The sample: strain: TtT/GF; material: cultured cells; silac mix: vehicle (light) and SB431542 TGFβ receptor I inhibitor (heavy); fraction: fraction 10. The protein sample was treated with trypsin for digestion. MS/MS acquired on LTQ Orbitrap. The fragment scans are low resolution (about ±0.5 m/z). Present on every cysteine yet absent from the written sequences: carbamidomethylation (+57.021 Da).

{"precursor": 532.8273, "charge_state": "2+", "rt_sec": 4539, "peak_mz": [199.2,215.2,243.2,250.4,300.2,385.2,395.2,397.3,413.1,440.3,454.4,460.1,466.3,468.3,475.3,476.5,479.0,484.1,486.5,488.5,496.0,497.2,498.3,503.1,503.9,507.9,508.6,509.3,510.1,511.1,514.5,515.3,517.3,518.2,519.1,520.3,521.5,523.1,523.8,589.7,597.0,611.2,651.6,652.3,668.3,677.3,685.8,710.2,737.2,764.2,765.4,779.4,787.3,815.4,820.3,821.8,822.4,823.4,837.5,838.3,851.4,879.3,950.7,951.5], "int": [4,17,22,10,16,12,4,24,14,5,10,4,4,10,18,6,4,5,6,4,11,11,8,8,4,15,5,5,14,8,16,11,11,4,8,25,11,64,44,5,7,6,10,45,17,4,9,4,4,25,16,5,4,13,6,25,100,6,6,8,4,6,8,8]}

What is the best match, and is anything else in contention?
IEGLLAAFPK[Label:13C(6)]
How sure: 99%

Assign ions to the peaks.
215.2 → a2+
243.2 → b2+
300.2 → b3+
385.2 → a4+
395.2 → b4-H2O+
397.3 → y3+
413.1 → b4+
468.3 → y4+
652.3 → y6+
668.3 → b7+
815.4 → b8+
822.4 → y8+
823.4 → y8+ iso1

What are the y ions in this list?
y3, y4, y6 and y8.